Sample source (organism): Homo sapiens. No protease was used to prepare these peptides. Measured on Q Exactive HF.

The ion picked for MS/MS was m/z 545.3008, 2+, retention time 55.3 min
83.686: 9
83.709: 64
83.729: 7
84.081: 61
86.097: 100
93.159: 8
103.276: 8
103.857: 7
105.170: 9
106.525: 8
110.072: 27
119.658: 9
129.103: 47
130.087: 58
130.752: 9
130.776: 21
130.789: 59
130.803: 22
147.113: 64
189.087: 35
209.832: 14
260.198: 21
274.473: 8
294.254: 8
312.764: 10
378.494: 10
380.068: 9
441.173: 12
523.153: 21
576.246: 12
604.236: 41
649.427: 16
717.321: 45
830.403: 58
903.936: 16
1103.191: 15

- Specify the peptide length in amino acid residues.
  It contains 9 residues.

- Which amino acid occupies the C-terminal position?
  Lysine (K).

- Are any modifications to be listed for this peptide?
  No modification to report.

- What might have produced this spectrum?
  DTSHYILIK
Estimated probability: 99%

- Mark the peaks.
  imm. L/I (86.097); y1 (147.113); imm. K-NH3 (84.081); b7 (830.403); y1-NH3 (130.087); y1-H2O (129.103); b6 (717.321); b5 (604.236); a2 (189.087); imm. H (110.072); y2 (260.198); y5 (649.427); b4 (441.173)

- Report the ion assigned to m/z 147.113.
  That's y1 at m/z 147.113, in other words the last residue (K), charge 1+.

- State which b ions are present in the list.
  b4, b5, b6 and b7.

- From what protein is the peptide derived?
  DNA excision repair protein ERCC-5 (ERCC5, P28715), residues 285 to 293.